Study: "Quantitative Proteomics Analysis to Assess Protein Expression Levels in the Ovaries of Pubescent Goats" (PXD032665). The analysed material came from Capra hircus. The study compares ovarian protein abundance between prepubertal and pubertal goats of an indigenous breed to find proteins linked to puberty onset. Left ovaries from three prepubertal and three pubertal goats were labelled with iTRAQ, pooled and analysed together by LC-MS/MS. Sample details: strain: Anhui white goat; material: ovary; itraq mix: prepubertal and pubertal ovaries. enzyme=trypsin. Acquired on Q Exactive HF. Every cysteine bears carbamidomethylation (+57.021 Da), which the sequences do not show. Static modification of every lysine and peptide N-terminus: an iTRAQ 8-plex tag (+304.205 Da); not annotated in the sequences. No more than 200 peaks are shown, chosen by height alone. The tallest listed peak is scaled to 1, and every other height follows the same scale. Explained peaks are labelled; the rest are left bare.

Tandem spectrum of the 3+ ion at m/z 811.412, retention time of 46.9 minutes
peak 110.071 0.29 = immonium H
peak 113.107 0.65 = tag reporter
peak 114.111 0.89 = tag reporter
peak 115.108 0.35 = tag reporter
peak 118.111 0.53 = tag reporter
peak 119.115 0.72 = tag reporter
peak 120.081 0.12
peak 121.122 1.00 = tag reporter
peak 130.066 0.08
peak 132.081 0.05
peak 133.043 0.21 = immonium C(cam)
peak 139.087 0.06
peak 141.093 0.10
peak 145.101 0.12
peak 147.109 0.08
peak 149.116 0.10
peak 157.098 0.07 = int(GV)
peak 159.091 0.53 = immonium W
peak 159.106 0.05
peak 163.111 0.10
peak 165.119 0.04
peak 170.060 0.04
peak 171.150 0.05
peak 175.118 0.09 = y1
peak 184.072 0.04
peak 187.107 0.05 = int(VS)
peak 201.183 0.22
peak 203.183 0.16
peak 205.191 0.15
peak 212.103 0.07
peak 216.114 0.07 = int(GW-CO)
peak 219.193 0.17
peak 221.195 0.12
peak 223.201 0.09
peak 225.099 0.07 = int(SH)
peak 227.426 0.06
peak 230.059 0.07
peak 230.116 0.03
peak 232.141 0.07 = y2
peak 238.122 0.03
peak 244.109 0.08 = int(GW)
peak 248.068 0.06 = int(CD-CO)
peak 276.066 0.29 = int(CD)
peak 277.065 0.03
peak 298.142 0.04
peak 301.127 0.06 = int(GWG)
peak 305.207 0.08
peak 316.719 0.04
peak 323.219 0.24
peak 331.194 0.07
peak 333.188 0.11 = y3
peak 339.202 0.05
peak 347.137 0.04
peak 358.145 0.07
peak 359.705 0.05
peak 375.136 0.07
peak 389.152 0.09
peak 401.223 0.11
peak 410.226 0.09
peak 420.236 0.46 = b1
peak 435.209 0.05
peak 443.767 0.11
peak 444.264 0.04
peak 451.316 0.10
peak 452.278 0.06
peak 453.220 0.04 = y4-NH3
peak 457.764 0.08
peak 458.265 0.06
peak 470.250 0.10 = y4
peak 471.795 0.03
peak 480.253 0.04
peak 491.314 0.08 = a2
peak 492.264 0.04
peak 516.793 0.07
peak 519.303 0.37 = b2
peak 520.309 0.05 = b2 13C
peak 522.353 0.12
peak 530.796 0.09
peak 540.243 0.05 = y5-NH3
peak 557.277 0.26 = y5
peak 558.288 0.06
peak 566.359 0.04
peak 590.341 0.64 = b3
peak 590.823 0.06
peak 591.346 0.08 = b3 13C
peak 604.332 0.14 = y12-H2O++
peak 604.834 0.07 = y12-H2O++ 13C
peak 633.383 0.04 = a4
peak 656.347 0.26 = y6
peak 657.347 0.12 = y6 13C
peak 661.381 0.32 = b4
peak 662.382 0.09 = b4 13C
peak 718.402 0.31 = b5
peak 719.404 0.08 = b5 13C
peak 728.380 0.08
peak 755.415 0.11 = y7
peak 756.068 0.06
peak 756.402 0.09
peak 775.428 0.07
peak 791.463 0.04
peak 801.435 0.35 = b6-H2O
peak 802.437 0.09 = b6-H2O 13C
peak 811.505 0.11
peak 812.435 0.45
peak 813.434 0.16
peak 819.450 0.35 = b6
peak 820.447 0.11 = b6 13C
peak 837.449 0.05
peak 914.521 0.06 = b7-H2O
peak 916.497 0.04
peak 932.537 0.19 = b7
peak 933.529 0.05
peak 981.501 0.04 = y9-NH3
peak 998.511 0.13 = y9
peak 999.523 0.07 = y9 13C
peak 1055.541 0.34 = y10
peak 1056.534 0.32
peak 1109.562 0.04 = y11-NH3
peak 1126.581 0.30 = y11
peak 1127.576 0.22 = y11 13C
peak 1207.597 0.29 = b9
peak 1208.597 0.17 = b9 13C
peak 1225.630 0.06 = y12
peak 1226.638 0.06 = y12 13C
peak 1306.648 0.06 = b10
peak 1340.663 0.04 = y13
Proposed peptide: DVAAGTLCDVAGWGVVSHTGR (high, 99%)
Modifications: only the fixed ones
Calculated monoisotopic mass: 2431.2221 Da
Intensity explained: 69%
Backbone bonds with an ion: 19 of 20
Taxon: Capra hircus
Measured neutral mass: 2431.214 Da
Residues whose order the peaks leave open: W13-G14